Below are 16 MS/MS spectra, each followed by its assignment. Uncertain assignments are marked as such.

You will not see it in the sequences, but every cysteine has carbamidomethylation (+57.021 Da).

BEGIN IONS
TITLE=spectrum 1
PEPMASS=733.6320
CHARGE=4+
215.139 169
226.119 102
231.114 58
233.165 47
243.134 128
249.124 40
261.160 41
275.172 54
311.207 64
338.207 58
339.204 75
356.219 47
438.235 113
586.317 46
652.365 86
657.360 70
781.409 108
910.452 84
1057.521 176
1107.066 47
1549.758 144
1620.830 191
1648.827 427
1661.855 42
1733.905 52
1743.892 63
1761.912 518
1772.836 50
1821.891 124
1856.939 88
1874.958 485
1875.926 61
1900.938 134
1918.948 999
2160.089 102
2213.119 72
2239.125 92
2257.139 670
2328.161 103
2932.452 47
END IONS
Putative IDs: not identified

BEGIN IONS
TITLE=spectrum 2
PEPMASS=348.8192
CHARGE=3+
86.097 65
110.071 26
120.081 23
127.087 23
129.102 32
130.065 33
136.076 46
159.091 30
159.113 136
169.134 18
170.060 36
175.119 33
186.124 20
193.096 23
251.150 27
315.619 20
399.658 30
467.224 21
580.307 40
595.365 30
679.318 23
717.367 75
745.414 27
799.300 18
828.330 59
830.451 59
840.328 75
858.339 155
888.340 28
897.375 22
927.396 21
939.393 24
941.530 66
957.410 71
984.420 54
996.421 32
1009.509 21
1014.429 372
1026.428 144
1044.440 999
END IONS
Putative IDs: unassigned

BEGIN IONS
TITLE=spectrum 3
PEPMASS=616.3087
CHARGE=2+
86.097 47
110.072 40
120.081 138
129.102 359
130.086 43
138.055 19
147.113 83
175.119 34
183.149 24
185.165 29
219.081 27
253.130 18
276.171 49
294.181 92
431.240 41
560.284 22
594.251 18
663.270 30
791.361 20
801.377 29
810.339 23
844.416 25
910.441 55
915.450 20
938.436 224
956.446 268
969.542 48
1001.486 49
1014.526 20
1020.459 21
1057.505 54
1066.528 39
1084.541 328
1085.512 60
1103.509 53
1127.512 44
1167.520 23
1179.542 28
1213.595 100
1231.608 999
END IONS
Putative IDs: {"FKD(-18.01)LGEEHFK": "75%", "FKDLGE(-18.01)EHFK": "10%"}
The site of the modification is ambiguous.
Source protein: Albumin (ALB, P02769); Residues: 35-44; Protein's organism: Bos taurus
Fragment matches, assuming the first:
prec 1231.608
y1-H2O 129.102
y9 1084.541
y8 956.446
b8 938.436
Imm-F 120.081
y2 294.181
y1 147.113
b9 1085.512
a8 910.441
a9 1057.505
b2 276.171
Imm-L/I 86.097
y1-NH3 130.086
y3 431.240
Imm-H 110.072
y9-H2O 1066.528
b7 801.377
y4 560.284

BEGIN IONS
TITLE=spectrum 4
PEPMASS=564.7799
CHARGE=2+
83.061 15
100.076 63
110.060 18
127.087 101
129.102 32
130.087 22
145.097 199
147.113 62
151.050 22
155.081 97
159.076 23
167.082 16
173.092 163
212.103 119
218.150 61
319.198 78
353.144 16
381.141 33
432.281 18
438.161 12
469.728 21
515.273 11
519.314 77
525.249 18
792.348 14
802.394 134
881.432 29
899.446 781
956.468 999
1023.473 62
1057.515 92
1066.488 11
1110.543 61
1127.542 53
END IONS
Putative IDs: {"ATGPD(-18.01)GESLTAK": "75%", "ATGPDGE(-18.01)SLTAK": "10%"}
The site of the modification is ambiguous.
Fragment matches, assuming the first:
y10 956.468
y9 899.446
a2 145.097
b2 173.092
y8 802.394
b3-H2O 212.103
b2-H2O 155.081
y11 1057.515
y3 319.198
y5 519.314
y1 147.113
y2 218.150
internal PD(-18.01)GE 381.141
y1-H2O 129.102
y9-H2O 881.432
internal TG 159.076
y1-NH3 130.087
y10-H2O(2+) 469.728
y4 432.281
internal TGPD(-18.01) 353.144
b9-H2O 792.348

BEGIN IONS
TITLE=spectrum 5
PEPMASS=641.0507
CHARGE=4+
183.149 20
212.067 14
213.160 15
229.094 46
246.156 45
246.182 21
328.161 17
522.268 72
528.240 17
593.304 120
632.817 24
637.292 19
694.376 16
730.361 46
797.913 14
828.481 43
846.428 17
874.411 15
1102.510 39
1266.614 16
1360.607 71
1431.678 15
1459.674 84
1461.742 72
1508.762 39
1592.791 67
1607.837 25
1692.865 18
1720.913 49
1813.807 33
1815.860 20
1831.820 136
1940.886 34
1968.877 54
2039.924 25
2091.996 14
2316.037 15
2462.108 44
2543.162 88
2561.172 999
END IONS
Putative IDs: {"VANGEPLPLSQSEVPMSGHAFEAR with a calcium ion in place of two protons (+37.947 Da) (unlocalised)": "40%"}
Fragment matches:
prec 2561.172
b18 1831.820
y5 593.304
b14 1459.674
y4 522.268
b13 1360.607
b19 1968.877
y6 730.361
y2 246.156
y23 2462.108
y10 1102.510
a19 1940.886
b18-H2O 1813.807
b20 2039.924
y8 874.411
a14 1431.678
b22 2316.037

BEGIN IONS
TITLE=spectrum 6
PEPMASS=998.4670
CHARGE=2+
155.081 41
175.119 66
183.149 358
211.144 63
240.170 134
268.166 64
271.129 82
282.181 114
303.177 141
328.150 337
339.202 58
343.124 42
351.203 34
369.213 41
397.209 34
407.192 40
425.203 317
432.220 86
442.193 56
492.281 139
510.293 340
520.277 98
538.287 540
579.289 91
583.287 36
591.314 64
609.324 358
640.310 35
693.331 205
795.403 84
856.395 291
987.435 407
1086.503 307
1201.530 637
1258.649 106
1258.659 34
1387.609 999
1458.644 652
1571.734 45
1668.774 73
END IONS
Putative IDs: {"(+27.99)-LEGPIAWDVMYNFEQR": "85%"}
Residues whose order the peaks leave open: L1-E2
Fragment matches:
y10 1387.609
y11 1458.644
y9 1201.530
b5 538.287
y7 987.435
internal PI-CO 183.149
b6 609.324
a5 510.293
b3 328.150
b4 425.203
y8 1086.503
y6 856.395
y5 693.331
y2 303.177
internal PIA 282.181
b5-H2O 520.277
y4 579.289
y3 432.220
b7 795.403
b2 271.129
y13 1668.774
y1 175.119
internal GPI 268.166
b6-H2O 591.314
internal PI 211.144
internal GPIA 339.202
y12 1571.734
internal GP 155.081
b4-H2O 407.192
internal PIAWD 583.287
a4 397.209

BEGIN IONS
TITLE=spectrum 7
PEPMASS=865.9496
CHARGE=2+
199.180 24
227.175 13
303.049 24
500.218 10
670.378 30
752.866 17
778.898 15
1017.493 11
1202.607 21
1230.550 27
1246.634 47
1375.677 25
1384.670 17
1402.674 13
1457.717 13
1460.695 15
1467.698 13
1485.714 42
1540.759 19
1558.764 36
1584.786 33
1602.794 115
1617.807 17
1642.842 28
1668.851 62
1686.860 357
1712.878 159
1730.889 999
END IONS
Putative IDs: {"IIEEGPITVAPPETVK with a calcium ion in place of two protons (+37.947 Da) (unlocalised)": "40%"}
Fragment matches:
prec 1730.889
b14 1485.714
b15 1584.786
y6 670.378
y13 1375.677
a2 199.180
b13 1384.670
y15 1617.807
y14(2+) 752.866
a14 1457.717
b14-H2O 1467.698
b2 227.175

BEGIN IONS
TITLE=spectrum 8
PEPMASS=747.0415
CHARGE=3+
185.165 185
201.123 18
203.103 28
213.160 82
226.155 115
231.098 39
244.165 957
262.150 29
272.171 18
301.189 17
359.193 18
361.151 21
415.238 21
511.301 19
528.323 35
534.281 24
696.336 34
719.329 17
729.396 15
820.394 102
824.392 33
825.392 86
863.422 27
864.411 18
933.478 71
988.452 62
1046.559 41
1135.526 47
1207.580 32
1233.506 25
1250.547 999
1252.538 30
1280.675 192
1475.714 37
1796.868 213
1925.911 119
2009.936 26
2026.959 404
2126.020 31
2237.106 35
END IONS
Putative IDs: {"LVTEAD(-18.01)GYQPHLIAPEQGYR": "35%"}
Fragment matches:
y18 2026.959
y16 1796.868
y11 1280.675
a2 185.165
y17 1925.911
y7 820.394
b2 213.160
y8 933.478
y9 1046.559
y19 2126.020
y15(2+) 863.422
y18-NH3 2009.936

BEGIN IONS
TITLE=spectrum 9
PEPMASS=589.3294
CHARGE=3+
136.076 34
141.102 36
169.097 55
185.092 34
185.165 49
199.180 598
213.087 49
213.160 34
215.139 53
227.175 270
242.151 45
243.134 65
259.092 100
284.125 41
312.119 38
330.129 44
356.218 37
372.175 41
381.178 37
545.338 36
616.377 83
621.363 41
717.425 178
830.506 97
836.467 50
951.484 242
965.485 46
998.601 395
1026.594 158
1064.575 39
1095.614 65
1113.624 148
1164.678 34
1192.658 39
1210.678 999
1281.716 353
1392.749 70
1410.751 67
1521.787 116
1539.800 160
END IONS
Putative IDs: {"LLEEAPS(+27.99)PALTAELRK": "85%"}
Residues whose order the peaks leave open: P8-A9, E13-K16
Fragment matches:
y11 1210.678
a2 199.180
y9 998.601
y12 1281.716
b2 227.175
y6 717.425
y14 1539.800
y10 1113.624
y14-H2O 1521.787
internal EE 259.092
y7 830.506
y5 616.377
y13-H2O 1392.749
y13 1410.751
y10-H2O 1095.614
internal LE 243.134
internal AP 169.097
internal LT 215.139
internal PS(+27.99) 213.087
internal EEA 330.129
internal APS(+27.99) 284.125
internal LEE 372.175
y11-H2O 1192.658
internal EEA-H2O 312.119
internal APS(+27.99)P 381.178
b3 356.218
y4 545.338
internal AP-CO 141.102
internal PS(+27.99)-CO 185.092

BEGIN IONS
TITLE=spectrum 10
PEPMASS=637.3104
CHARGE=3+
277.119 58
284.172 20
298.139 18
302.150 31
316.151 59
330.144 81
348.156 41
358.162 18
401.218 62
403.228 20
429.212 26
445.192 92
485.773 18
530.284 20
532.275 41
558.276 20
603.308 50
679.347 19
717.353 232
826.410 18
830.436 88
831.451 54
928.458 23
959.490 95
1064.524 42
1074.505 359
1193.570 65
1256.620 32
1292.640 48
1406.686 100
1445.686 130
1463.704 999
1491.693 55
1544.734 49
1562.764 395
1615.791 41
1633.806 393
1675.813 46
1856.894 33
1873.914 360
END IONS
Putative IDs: {"EFAVGNVETHFIEH(+15.99)HK": "65%"}
Fragment matches:
y12 1463.704
y13 1562.764
y14 1633.806
b7 717.353
y12-H2O 1445.686
y11 1406.686
b3-H2O 330.144
y9 1193.570
b2 277.119
y10 1292.640
y8 1064.524
b3 348.156
y14-H2O 1615.791
b4-H2O 429.212
y2 284.172
y5 679.347
y6 826.410

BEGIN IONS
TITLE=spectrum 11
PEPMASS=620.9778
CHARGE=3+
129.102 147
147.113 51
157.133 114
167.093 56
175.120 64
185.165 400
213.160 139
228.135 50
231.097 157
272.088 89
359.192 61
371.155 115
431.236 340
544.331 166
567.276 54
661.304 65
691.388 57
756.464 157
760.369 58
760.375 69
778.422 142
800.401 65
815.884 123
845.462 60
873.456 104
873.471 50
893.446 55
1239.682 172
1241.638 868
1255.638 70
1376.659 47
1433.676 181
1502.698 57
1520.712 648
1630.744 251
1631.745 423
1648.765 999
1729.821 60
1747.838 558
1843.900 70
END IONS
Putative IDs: {"IVQSGKDFADSFLGAQR, carrying a sodium ion in place of a proton (+21.982 Da) at an undetermined site": "90%"}
Fragment matches:
y15 1648.765
y14 1520.712
y16 1747.838
y15-NH3 1631.745
a2 185.165
y4 431.236
y15-H2O 1630.744
y13 1433.676
y7 778.422
b2 213.160
y15-H2O(2+) 815.884
y1 175.120
y16-H2O 1729.821
y6 691.388
y14-H2O 1502.698
y8 893.446
internal VQ 228.135
y12 1376.659

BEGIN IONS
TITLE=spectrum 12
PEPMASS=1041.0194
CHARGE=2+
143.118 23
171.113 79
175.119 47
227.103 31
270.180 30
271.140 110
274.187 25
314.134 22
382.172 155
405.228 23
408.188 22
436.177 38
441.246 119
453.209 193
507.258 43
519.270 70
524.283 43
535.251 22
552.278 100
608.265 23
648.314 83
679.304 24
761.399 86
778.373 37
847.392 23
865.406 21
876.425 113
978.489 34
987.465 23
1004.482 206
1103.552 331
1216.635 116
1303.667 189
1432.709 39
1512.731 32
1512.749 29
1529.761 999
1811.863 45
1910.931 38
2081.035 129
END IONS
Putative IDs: {"VAVD(-18.01)GQPESIVQDIENMVR": "85%"}
Residues whose order the peaks leave open: V1-A2, D4-Q6
Fragment matches:
y13 1529.761
y9 1103.552
y8 1004.482
y11 1303.667
internal VD(-18.01)GQ 382.172
prec 2081.035
y10 1216.635
y7 876.425
b6 552.278
y6 761.399
y5 648.314
b2 171.113
y4 519.270
y1 175.119
y16 1811.863
a6 524.283
y12 1432.709
y17 1910.931
b8 778.373
b10 978.489
y13-NH3 1512.731
internal PE 227.103
b3 270.180
y2 274.187
y8-NH3 987.465
a2 143.118
b9-H2O 847.392
y3 405.228
b6-NH3 535.251
internal PES 314.134
b9 865.406

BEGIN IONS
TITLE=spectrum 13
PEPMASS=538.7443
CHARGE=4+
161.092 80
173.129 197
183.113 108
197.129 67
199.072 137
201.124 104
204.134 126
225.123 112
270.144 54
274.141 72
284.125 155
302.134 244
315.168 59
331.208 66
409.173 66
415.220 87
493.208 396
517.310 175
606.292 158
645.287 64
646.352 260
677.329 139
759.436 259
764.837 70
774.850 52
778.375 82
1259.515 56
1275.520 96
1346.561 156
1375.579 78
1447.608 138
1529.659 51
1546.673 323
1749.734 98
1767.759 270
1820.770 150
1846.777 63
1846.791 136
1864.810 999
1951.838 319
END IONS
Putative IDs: {"VTSPGEEFDKVFTAICEGK with a calcium ion in place of two protons (+37.947 Da); the site is not settled": "40%"}
Fragment matches:
y16 1864.810
y4 493.208
b14 1546.673
y17 1951.838
y15 1767.759
a2 173.129
y5 606.292
internal PGE 284.125
y6 677.329
y16-H2O 1846.791
y2 204.134
b2-H2O 183.113
b2 201.124
y15-H2O 1749.734
y7 778.375
b14-H2O(2+) 764.837
y3-H2O 315.168
b3-H2O 270.144
b14-NH3 1529.659

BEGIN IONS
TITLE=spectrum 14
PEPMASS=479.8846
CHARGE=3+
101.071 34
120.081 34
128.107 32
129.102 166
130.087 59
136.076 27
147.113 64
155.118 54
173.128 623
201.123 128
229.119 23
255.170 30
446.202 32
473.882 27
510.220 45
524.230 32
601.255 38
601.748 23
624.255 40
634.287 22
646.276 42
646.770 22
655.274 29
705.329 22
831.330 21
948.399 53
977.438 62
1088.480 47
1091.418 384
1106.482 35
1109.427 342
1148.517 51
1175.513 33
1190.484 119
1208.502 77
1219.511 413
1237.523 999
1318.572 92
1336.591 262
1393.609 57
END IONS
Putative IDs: {"TVMENFVAFVDK and a calcium ion in place of two protons (+37.947 Da), position not fixed by the fragments": "40%"}
Fragment matches:
y10 1237.523
a2 173.128
y10-H2O 1219.511
y11 1336.591
y1-H2O 129.102
b2 201.123
y11-H2O 1318.572
y1 147.113
y8 977.438
y1-NH3 130.087
y9-H2O 1088.480
y9 1106.482
Imm-F 120.081
y11(3+) 446.202
prec-H2O(3+) 473.882

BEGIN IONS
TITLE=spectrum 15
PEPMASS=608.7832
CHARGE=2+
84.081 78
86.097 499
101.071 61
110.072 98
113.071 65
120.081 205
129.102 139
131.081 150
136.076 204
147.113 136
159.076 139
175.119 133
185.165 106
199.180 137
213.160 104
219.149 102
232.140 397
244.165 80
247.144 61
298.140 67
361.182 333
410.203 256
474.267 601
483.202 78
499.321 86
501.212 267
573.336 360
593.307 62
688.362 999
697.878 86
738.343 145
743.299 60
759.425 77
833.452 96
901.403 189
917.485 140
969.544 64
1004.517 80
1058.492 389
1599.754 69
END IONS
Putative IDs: {"GTD(-18.01)CLDVLEGR": "85%"}
Source protein: Phragmoplastin DRP1C (DRP1C, Q8LF21); Residues: 220-230; Protein's organism: Arabidopsis thaliana; Residues whose order the peaks leave open: G1-T2, D3-L5
Fragment matches:
y6 688.362
y4 474.267
Imm-L/I 86.097
y2 232.140
y9 1058.492
y5 573.336
y3 361.182
a2 131.081
b2 159.076
y1 175.119
internal VL-CO 185.165
internal VL 213.160
b7 743.299

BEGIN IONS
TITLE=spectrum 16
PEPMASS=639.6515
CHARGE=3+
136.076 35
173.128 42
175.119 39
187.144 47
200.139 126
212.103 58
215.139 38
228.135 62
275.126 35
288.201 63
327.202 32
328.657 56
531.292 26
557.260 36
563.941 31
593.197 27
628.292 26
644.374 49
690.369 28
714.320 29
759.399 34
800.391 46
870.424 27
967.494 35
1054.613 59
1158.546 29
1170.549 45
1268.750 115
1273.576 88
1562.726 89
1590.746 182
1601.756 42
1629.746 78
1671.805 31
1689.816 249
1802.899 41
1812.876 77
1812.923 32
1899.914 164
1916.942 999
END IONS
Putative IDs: {"NLVYKEPLYDINELR and a calcium ion in place of two protons (+37.947 Da), position not fixed by the fragments": "90%"}
Fragment matches:
prec 1916.942
y13 1689.816
y12 1590.746
a2 200.139
b10 1273.576
b13 1629.746
y2 288.201
b2 228.135
y5 644.374
a13 1601.756
y14 1802.899
y1 175.119
Imm-Y 136.076
y6 759.399
b3 327.202
y13(3+) 563.941
y13-H2O 1671.805
b9 1158.546
y4 531.292
b10-H2O(2+) 628.292

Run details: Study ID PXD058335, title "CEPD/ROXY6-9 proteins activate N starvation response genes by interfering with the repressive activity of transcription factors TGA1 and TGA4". Sample source (organism): Arabidopsis thaliana. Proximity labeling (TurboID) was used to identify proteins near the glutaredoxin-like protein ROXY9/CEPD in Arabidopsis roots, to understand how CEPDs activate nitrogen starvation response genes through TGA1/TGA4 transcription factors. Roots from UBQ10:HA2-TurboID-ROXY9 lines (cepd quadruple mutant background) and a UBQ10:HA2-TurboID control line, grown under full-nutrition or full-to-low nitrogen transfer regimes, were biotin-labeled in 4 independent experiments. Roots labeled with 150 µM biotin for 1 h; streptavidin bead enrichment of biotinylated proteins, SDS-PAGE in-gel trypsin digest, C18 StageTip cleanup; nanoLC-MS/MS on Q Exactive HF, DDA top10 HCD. Proteins were digested with trypsin. These spectra were measured on Q Exactive HF. Fragment peaks have been charge-reduced to 1+ wherever their charge could be determined.